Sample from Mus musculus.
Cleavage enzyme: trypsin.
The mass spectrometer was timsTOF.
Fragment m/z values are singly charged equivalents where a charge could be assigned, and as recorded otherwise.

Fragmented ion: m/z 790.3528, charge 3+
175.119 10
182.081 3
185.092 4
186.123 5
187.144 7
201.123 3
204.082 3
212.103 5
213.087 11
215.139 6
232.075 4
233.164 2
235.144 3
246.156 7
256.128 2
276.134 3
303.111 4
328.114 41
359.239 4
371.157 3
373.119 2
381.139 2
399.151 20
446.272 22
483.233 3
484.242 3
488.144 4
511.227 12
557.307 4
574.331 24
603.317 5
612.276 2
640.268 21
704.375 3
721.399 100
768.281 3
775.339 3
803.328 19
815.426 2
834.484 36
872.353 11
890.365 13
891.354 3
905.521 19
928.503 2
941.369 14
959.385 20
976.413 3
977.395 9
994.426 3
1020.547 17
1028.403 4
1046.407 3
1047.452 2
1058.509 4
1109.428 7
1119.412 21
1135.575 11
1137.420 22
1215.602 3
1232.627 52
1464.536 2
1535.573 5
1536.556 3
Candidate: [Carbamidomethyl]-SGTAHEYSSC[Carbamidomethyl]PDDAIFQSLAR - low, 40%; else SGTAH[Carbamidomethyl]EYSSC[Carbamidomethyl]PDDAIFQSLAR - very low, 25%
The site of the modification is ambiguous.
Fragment annotation (first sequence):
175.119 10 y1
182.081 3 ?
185.092 4 internal PD-CO
186.123 5 ?
187.144 7 ?
201.123 3 internal SL
204.082 3 ?
212.103 5 ?
213.087 11 internal PD
215.139 6 ?
232.075 4 ?
233.164 2 ?
235.144 3 ?
246.156 7 y2
256.128 2 ?
276.134 3 internal FQ
303.111 4 ?
328.114 41 internal PDD
359.239 4 y3
371.157 3 ?
373.119 2 internal C[Carbamidomethyl]PD
381.139 2 ?
399.151 20 internal PDDA
446.272 22 y4
483.233 3 a5
484.242 3 ?
488.144 4 internal C[Carbamidomethyl]PDD
511.227 12 b5
557.307 4 y5-NH3
574.331 24 y5
603.317 5 ?
612.276 2 a6
640.268 21 b6
704.375 3 y6-NH3
721.399 100 y6
768.281 3 ?
775.339 3 a7
803.328 19 b7
815.426 2 ?
834.484 36 y7
872.353 11 b8-H2O
890.365 13 b8
891.354 3 ?
905.521 19 y8
928.503 2 ?
941.369 14 ?
959.385 20 b9-H2O
976.413 3 ?
977.395 9 b9
994.426 3 ?
1020.547 17 y9
1028.403 4 ?
1046.407 3 ?
1047.452 2 ?
1058.509 4 ?
1109.428 7 a10
1119.412 21 b10-H2O
1135.575 11 y10
1137.420 22 b10
1215.602 3 y11-NH3
1232.627 52 y11
1464.536 2 b13
1535.573 5 b14
1536.556 3 ?